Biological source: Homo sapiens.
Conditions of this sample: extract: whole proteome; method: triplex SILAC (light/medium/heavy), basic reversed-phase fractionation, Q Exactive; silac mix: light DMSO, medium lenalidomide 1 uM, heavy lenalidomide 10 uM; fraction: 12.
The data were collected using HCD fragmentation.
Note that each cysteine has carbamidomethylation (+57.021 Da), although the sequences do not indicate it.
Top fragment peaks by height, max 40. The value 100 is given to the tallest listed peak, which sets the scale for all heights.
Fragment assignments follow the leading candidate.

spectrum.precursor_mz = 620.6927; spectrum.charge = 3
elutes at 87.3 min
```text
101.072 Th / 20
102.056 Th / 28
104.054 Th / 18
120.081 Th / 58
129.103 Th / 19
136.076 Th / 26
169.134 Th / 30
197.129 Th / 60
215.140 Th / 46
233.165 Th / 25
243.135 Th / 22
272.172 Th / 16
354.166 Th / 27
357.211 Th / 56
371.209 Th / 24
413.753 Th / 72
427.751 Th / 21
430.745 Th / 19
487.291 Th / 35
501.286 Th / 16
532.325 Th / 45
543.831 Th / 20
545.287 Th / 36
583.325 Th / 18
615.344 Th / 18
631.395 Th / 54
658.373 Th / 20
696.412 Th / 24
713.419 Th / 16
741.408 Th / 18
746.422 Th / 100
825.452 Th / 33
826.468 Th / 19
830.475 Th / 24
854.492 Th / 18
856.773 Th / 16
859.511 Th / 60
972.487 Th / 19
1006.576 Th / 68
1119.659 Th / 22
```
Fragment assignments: 272.172 -> y(2); 532.325 -> y(4); 631.395 -> y(5); 746.422 -> y(6); 859.511 -> y(7); 1006.576 -> y(8); 1119.659 -> y(9); 545.287 -> b(4); 741.408 -> b(6); 371.209 -> b(6)²⁺; 854.492 -> b(7); 427.751 -> b(7)²⁺; 501.286 -> b(8)²⁺; 615.344 -> b(10)²⁺; 713.419 -> a(6); 169.134 -> int(PV-CO); 197.129 -> int(PV); 102.056 -> immonium E; 104.054 -> immonium M; 120.081 -> immonium F
Peptide: REMKPVIFLDVFLPR
Reliability: secure
PTMs: none
Molecular formula: C88H142N22O20S
Monoisotopic mass: 1859.0491 Da
Precursor mass error: +3.8 ppm
Intensity explained: 57%
Bonds covered: 8 of 14